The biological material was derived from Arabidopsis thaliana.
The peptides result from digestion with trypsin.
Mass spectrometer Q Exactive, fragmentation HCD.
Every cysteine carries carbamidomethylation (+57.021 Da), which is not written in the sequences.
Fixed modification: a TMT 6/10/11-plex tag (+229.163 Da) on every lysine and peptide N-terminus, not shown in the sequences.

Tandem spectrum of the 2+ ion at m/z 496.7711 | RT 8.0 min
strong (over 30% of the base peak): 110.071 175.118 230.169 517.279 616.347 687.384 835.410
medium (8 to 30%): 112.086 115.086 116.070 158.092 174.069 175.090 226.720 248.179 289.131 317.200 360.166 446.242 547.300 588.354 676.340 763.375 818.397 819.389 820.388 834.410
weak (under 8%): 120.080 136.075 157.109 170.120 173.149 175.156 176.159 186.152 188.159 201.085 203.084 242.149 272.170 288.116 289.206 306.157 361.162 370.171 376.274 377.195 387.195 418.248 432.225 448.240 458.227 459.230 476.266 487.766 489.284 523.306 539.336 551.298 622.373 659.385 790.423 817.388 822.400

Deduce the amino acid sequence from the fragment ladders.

With a charge of 2+, the precursor at m/z 496.7711 amounts to 991.528 Da as a neutral molecule.

y ladder, starting at 19.018 for water plus a proton, read from the C-terminus:
y1 175.118: +156.100 = R
y2 306.157: +131.039 = M
y3 377.195: +71.038 = A
y4 476.266: +99.071 = V
y5 547.300: +71.034 = A
y6 676.340: +129.040 = E
Remaining mass between the last y ion and MH+: 316.19 = S with the terminal +229.16

b ladder, starting at 1.007 for a proton, read from the N-terminus:
b1 317.200: +316.193 = S with the terminal +229.16
b2 446.242: +129.042 = E
b3 517.279: +71.037 = A
b4 616.347: +99.068 = V
b5 687.384: +71.037 = A
Spacing between the final b ion and MH+ minus water: 287.14 = a mass that would fit M + R, or T + W

Spectrum assigned to SEAVAMR (calc. 991.532 Da).

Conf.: 99%
Peak labels:
112.086  immonium R-17
157.109  y1-18
158.092  y1-17
175.090  internal-AM-28
175.118  y1
201.085  internal-EA
203.084  internal-AM
230.169  whole tag
242.149  internal-AVA
289.131  y2-17
289.206  a1
306.157  y2
317.200  b1
360.166  y3-17
377.195  y3
418.248  a2
446.242  b2
476.266  y4
487.766  parent-18^2+
489.284  a3
517.279  b3
547.300  y5
588.354  a4
616.347  b4
659.385  a5
676.340  y6
687.384  b5